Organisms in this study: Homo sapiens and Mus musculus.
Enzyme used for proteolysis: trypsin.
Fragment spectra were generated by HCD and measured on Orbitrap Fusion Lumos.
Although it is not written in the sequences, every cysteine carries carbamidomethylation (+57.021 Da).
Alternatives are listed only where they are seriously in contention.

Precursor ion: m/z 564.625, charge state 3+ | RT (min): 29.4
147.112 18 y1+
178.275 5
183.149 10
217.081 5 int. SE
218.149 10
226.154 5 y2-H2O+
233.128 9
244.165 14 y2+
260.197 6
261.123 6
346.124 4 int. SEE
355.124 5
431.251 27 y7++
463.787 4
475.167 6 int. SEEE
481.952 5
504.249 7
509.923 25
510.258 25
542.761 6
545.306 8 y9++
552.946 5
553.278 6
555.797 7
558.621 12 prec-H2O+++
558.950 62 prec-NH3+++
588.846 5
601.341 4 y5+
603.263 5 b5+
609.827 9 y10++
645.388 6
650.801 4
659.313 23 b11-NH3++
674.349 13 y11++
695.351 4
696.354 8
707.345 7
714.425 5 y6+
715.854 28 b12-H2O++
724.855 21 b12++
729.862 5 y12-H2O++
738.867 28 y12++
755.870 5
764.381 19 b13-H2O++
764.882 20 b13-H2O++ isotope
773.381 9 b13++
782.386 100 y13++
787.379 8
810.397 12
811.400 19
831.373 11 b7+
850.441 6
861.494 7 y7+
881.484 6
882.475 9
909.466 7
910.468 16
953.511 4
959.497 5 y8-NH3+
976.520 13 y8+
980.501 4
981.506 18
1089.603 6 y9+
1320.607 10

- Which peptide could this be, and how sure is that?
  * KSEEEIDFLRSNPK (very strong)

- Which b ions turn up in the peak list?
  b5, b7, b12 and b13.